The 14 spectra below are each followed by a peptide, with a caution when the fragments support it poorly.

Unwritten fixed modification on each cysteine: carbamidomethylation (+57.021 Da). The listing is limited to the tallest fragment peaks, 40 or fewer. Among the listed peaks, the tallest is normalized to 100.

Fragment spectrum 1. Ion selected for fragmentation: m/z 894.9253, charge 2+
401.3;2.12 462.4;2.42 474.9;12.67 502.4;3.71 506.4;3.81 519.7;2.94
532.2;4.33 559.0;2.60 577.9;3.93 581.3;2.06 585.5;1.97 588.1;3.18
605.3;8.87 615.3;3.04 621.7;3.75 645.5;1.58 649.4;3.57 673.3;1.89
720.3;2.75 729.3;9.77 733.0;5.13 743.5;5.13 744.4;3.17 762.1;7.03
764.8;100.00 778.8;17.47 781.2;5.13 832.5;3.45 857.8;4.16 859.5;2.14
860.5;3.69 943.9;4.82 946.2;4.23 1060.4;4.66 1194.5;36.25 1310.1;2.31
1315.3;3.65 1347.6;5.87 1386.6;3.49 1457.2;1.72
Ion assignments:
ion	m/z
b5	559.0
b7	729.3
y9	946.2
y10	1060.4
b12	1315.3
b13	1386.6
Likeliest peptide: ADQM[Oxidation]PAVNTNQEAAVTI
Estimated confidence: 90%
Modified residues: oxidation on M4
Backbone bonds with an ion: 5 of 16

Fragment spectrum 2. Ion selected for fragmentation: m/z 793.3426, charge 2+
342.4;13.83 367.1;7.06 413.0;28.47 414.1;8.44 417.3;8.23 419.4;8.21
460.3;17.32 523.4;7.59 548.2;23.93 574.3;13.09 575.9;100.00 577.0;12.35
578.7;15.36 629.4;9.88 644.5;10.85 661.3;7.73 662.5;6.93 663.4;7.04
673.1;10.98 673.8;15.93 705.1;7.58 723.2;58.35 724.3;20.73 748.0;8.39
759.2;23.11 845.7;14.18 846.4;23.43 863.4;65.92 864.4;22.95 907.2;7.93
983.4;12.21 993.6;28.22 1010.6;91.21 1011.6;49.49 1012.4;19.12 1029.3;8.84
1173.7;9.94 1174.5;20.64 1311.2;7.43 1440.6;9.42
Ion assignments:
ion	m/z
b3	342.4
b4	413.0
b4 M+1	414.1
y4	460.3
a5	548.2
y5	574.3
b5	575.9
b5 M+1	577.0
y6	661.3
y12^2	673.8
b6-H2O	705.1
b6	723.2
b6 M+1	724.3
y8-NH3	846.4
y8	863.4
y8 M+1	864.4
b8-H2O	907.2
y9-NH3	993.6
y9	1010.6
y9 M+1	1011.6
y10	1173.7
Likeliest peptide: [Gln->pyro-Glu]-QETAYFSDSNGQQK
Estimated confidence: 99%
Modified residues: cyclisation to pyroglutamate on the N-terminus
Backbone bonds with an ion: 8 of 13

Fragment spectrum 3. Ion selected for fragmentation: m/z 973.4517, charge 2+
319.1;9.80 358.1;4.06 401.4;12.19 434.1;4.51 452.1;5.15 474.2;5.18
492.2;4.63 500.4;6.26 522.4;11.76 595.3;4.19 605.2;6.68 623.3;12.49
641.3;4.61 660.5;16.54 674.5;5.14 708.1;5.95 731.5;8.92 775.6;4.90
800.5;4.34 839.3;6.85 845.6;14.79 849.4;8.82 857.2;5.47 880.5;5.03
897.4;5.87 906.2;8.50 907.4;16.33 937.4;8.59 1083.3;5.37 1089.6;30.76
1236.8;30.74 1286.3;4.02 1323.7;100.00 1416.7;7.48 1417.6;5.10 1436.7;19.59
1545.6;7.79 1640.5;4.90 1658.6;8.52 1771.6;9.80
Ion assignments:
ion	m/z
a4	319.1
y3	401.4
b5-H2O	492.2
y4	500.4
a6	595.3
b6-H2O	605.2
b6	623.3
y5	660.5
y6	731.5
y13^2	800.5
b8-H2O	839.3
y7	845.6
b10-H2O	1083.3
y9	1089.6
y10	1236.8
b12	1286.3
y11	1323.7
y12	1436.7
b14	1545.6
b15	1658.6
b16	1771.6
Likeliest peptide: SDGSYISFDENACVIIR
Estimated confidence: 99%
Modified residues: only the fixed ones
Backbone bonds with an ion: 12 of 16

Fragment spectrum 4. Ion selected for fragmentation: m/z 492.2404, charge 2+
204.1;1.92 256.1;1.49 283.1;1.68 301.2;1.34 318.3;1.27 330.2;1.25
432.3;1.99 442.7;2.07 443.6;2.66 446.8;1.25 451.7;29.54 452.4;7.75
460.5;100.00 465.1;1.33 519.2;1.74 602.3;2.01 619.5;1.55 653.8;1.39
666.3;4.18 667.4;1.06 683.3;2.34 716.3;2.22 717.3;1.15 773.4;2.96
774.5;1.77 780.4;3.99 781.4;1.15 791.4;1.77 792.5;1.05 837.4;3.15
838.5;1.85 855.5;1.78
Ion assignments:
ion	m/z
y2	204.1
b5	666.3
b5 M+1	667.4
b6	780.4
b6 M+1	781.4
b7	837.4
b7 M+1	838.5
Likeliest peptide: RQM[Oxidation]SFNGK
Estimated confidence: 90%
Modified residues: oxidation on M3
Backbone bonds with an ion: 3 of 7

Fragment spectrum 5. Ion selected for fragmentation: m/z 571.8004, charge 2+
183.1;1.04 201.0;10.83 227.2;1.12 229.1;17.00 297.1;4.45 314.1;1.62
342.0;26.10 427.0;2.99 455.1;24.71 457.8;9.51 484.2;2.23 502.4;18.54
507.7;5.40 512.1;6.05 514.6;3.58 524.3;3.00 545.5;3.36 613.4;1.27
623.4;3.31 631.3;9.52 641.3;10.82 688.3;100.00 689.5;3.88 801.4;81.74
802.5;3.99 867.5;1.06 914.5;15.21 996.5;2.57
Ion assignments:
ion	m/z
a2	201.0
b2	229.1
a3	314.1
b3	342.0
b4	455.1
y8^2	457.8
y4	502.4
b5	512.1
y9^2	514.6
b6-H2O	623.4
y5	631.3
b6	641.3
y6	688.3
y6 M+1	689.5
y7	801.4
y7 M+1	802.5
b8	867.5
y8	914.5
b9	996.5
Likeliest peptide: DLILGEPEEK
Estimated confidence: 99%
Modified residues: none
Backbone bonds with an ion: 8 of 9

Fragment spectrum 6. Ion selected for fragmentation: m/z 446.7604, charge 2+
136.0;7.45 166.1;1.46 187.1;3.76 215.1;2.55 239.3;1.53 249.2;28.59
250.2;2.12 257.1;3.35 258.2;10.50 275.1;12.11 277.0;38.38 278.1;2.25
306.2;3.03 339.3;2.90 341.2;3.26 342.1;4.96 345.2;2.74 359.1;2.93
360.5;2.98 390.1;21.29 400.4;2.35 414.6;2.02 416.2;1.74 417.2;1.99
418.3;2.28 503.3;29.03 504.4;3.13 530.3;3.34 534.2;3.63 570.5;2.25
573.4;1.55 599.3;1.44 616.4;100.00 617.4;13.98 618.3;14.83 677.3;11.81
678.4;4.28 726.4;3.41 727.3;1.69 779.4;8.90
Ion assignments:
ion	m/z
imm. Y	136.0
a2	249.2
y2-H2O	257.1
y2	275.1
b2	277.0
y3 or b3	390.1
y4 or b4	503.3
y5-NH3	599.3
y5	616.4
y5 M+1	617.4
b5	618.3
y6	779.4
Likeliest peptide: LYILDQK
Estimated confidence: 99%
Modified residues: none
Backbone bonds with an ion: 3 of 6

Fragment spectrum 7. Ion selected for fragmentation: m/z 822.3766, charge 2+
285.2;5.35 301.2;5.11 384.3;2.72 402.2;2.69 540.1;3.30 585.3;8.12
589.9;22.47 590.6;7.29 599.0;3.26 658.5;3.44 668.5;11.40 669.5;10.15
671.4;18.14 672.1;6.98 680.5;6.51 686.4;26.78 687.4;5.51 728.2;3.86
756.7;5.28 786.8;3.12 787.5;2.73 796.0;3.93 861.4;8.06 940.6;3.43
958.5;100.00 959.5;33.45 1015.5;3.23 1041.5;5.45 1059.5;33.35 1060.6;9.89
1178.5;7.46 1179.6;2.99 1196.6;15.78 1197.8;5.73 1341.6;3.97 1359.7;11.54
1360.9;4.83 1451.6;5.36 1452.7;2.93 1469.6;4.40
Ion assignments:
ion	m/z
b3	285.2
b5	585.3
y10-H2O^2	589.9
y10^2	599.0
a6	658.5
y11-H2O^2	671.4
y11^2	680.5
b6	686.4
b6 M+1	687.4
y7	861.4
y8	958.5
y8 M+1	959.5
y9-H2O	1041.5
y9	1059.5
y9 M+1	1060.6
y10-H2O	1178.5
y10	1196.6
y10 M+1	1197.8
y11-H2O	1341.6
y11	1359.7
y11 M+1	1360.9
b13-H2O	1451.6
b13	1469.6
Likeliest peptide: NGIYHTPGSTYYDR
Estimated confidence: 90%
Modified residues: none
Backbone bonds with an ion: 6 of 13

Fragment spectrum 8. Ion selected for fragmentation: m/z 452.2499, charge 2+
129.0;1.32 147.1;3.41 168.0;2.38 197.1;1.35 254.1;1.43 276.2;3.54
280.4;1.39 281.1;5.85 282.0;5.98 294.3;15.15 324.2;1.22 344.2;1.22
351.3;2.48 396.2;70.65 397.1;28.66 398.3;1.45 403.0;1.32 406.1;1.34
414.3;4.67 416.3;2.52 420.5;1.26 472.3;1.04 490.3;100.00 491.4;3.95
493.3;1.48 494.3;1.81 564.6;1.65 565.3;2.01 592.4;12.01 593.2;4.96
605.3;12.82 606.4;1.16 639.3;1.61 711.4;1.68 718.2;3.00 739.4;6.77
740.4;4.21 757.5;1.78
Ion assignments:
ion	m/z
y1	147.1
b2-H2O	168.0
y2-H2O	276.2
b3-H2O	281.1
b3-NH3	282.0
y2	294.3
b4-H2O	396.2
b4	414.3
y4	490.3
y4 M+1	491.4
b6-H2O	592.4
y5	605.3
y5 M+1	606.4
y6	718.2
b7-H2O	739.4
Likeliest peptide: QGLDPVFK
Estimated confidence: 99%
Modified residues: none
Backbone bonds with an ion: 5 of 7

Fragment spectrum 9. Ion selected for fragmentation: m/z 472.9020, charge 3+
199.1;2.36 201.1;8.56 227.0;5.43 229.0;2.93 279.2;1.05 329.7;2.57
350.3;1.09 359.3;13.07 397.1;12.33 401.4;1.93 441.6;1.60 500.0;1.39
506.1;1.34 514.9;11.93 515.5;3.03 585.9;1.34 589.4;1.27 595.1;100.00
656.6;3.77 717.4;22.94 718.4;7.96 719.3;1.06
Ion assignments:
ion	m/z
a2 or y3^2	201.1
b2	229.0
y5^2	329.7
y9^3	397.1
y8^2	514.9
y9^2	595.1
Likeliest peptide: DICEQLTRPER
Estimated confidence: 99%
Modified residues: only the fixed ones
Backbone bonds with an ion: 3 of 10

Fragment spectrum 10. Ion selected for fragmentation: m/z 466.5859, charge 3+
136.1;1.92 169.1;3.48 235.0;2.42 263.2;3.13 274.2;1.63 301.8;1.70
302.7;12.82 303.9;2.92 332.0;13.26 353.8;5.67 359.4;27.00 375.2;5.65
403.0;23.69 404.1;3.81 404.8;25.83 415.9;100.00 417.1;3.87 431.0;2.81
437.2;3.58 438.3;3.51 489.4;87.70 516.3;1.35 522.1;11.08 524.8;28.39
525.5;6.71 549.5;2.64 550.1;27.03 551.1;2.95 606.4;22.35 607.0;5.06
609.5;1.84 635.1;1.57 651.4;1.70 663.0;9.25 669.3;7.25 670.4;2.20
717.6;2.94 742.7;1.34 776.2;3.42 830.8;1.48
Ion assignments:
ion	m/z
imm. Y	136.1
b2-H2O	169.1
y5^2	302.7
b3-H2O or b6-H2O^2	332.0
y6^2	359.4
b4-H2O	403.0
b4-H2O M+1	404.1
y10^3	404.8
y7^2	415.9
y8^2	489.4
y9^2	524.8
b5-H2O	550.1
b5-H2O M+1	551.1
y10^2	606.4
y6	717.6
Likeliest peptide: EGYAFILSQNKK
Estimated confidence: 99%
Modified residues: none
Backbone bonds with an ion: 6 of 11

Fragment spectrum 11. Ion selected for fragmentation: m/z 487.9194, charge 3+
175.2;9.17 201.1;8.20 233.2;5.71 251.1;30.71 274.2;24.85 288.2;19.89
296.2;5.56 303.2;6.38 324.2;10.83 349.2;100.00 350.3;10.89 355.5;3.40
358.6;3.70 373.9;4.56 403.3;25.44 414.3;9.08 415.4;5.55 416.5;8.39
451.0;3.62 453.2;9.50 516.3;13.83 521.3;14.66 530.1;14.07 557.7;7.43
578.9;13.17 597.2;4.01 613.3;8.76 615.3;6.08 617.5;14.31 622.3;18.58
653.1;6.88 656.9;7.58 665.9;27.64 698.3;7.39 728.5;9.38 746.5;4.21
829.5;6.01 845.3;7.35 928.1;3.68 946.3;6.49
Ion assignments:
ion	m/z
y1	175.2
b2	201.1
y2	288.2
b7^2	358.6
y6^2	373.9
y3	403.3
b8-H2O^2	414.3
y4	516.3
b10-H2O^2	521.3
b11-H2O^2	578.9
b6	615.3
y5	617.5
y11-H2O^2	622.3
y12-H2O^2	665.9
b7-H2O	698.3
y6	746.5
y7-H2O	829.5
b8	845.3
b9	946.3
Likeliest peptide: ISEGDLTETIDIR
Estimated confidence: 99%
Modified residues: none
Backbone bonds with an ion: 8 of 12

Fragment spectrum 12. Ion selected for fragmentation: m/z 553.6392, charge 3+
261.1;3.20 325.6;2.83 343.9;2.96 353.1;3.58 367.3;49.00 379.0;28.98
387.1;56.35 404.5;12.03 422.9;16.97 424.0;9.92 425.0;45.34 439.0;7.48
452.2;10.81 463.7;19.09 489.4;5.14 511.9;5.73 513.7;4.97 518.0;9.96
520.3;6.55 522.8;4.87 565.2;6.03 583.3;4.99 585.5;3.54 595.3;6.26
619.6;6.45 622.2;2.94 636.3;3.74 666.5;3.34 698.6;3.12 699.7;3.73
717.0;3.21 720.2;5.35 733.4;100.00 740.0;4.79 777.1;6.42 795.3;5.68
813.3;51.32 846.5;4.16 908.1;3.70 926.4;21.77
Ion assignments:
ion	m/z
y2	261.1
b3-H2O	353.1
y6^2	367.3
b4-H2O	452.2
b8^2	463.7
y4	489.4
b5	583.3
y10^2	595.3
y5	636.3
y6	733.4
b7-H2O	795.3
b7	813.3
y7	846.5
b8	926.4
Likeliest peptide: EQIVITEIPFEVNK
Estimated confidence: 99%
Modified residues: none
Backbone bonds with an ion: 7 of 13

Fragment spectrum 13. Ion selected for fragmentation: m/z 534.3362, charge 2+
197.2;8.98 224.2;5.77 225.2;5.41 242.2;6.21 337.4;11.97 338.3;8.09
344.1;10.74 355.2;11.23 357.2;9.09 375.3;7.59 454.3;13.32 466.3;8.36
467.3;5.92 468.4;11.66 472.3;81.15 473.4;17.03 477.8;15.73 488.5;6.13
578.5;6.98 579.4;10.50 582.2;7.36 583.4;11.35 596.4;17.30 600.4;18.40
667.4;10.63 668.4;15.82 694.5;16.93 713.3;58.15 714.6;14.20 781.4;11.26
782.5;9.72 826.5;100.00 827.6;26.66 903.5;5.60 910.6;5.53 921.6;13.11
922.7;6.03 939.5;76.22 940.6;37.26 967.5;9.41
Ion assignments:
ion	m/z
b2-H2O	224.2
b2	242.2
b3-H2O	337.4
b3	355.2
y3-H2O or y6^2	357.2
y3	375.3
b4	468.4
y4	472.3
y4 M+1	473.4
b5-H2O	578.5
b5-NH3	579.4
y5-H2O	582.2
b5	596.4
y5	600.4
y6	713.3
y7	826.5
y7 M+1	827.6
b8-H2O	903.5
b8	921.6
b8 M+1	922.7
y8	939.5
y8 M+1	940.6
Likeliest peptide: KLLLQPPMK
Estimated confidence: 99%
Modified residues: none
Backbone bonds with an ion: 7 of 8

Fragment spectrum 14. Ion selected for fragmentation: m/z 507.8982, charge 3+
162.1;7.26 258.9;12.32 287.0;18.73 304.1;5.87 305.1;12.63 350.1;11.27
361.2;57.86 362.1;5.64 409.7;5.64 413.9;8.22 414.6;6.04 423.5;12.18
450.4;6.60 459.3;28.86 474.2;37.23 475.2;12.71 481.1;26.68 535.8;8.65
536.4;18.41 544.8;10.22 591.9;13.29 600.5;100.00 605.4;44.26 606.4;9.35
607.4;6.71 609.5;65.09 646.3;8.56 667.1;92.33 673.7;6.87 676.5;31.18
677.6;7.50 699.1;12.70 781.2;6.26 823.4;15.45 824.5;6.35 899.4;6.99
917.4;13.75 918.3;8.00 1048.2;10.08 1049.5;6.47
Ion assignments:
ion	m/z
y9^3 or y6-H2O^2	350.1
y4	474.2
y4 M+1	475.2
b9^2 or y8^2	481.1
b10 or y9	1048.2
Likeliest peptide: GSQNSSEDRSETPK
Estimated confidence: 45%

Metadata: Taxonomy: Bacillus subtilis subsp. subtilis str. 168. Protease for the digest: trypsin. Spectra were acquired on Q Exactive Plus. Low-resolution MS/MS; allow 0.5 m/z on fragment masses.